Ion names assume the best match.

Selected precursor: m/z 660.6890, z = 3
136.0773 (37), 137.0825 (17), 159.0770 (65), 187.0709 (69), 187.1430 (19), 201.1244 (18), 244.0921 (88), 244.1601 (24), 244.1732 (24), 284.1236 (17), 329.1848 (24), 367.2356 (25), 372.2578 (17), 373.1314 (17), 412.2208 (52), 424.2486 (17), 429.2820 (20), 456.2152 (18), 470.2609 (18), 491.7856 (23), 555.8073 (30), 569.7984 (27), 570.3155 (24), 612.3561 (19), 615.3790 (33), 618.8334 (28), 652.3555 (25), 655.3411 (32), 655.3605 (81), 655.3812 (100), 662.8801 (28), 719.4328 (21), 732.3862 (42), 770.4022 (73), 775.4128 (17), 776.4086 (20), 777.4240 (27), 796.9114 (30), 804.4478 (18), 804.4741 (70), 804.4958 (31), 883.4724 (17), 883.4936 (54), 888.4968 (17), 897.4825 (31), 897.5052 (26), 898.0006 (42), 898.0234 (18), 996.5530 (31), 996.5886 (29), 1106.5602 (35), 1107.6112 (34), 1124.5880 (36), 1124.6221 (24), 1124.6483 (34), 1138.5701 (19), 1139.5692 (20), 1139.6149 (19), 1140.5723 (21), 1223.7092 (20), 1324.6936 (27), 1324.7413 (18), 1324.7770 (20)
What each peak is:
m/z 372.26: y3+
m/z 429.28: y4+
m/z 655.38: y6+
m/z 770.40: y7+
m/z 883.49: y8+
m/z 996.59: y9+
m/z 1124.62: y10+
m/z 1223.71: y11+
m/z 612.36: y11++
m/z 1324.74: y12+
m/z 662.88: y12++
m/z 719.43: y13++
m/z 804.47: y15++
m/z 897.51: y17++
m/z 187.07: b2+
m/z 244.09: b3+
m/z 373.13: b4+
m/z 1107.61: y10-NH3+
m/z 888.50: y17-H2O++
m/z 159.08: a2+
m/z 201.12: internal-TV
m/z 284.12: internal-PEG
m/z 329.18: internal-TVQ
m/z 412.22: internal-PEGK
m/z 470.26: internal-QILD
m/z 898.00: y17++ isotope
Candidate peptides:
1. DAGEGLLTVQILDPEGKPK 0.99
Mods: none
Formula: C87H146N22O30
Error: -6.2 ppm
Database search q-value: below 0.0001

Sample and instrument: The analysed material came from Homo sapiens. Protease used: trypsin. Acquisition instrument: TripleTOF 5600.